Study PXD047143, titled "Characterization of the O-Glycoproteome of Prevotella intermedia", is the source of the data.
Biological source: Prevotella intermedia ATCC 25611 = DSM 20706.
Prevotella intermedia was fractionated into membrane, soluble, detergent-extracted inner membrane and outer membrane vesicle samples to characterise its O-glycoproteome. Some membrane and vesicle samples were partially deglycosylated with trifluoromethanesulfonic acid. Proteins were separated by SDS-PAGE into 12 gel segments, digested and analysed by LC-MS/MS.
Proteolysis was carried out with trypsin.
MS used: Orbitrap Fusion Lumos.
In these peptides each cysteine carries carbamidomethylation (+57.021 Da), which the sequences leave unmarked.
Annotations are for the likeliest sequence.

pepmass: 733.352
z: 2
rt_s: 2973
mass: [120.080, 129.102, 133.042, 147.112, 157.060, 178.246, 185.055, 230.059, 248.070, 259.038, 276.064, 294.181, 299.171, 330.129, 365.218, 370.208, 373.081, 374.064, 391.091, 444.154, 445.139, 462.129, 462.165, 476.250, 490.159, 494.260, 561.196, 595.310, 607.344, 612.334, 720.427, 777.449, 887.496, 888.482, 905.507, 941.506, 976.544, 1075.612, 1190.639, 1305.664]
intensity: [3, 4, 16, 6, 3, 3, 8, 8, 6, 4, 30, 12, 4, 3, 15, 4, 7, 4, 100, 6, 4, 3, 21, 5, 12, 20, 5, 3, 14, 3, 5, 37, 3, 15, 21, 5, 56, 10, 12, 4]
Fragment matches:
| m/z | ion |
|---|---|
| 147.112 | y1 +K |
| 294.181 | y2 +F |
| 365.218 | y3 +A |
| 494.260 | y4 +E |
| 607.344 | y5 +I |
| 720.427 | y6 +L |
| 777.449 | y7 +G |
| 905.507 | y8 +Q |
| 976.544 | y9 +A |
| 1075.612 | y10 +V |
| 1190.639 | y11 +D |
| 1305.664 | y12 +D |
| 276.064 | b2 +CD |
| 391.091 | b3 +D |
| 490.159 | b4 +V |
| 561.196 | b5 +A |
| 129.102 | y1-18 |
| 476.250 | y4-18 |
| 887.496 | y8-18 |
| 888.482 | y8-17 |
| 373.081 | b3-18 |
| 133.042 | a1 |
| 248.070 | a2 |
| 462.165 | a4 |
| 299.171 | internal VAQ |
| 330.129 | internal DDV |
| 370.208 | internal AQGL |
| 120.080 | immonium F |
Interpretation: CDDVAQGLIEAFK (confident, 99%)
PTMs: only the fixed ones; Backbone bonds with an ion: 12 of 12; Protein match: Succinate--CoA ligase [ADP-forming] subunit beta (sucC, A0A1P8JJ18); Protein positions: 318-330; Protein's organism: Prevotella intermedia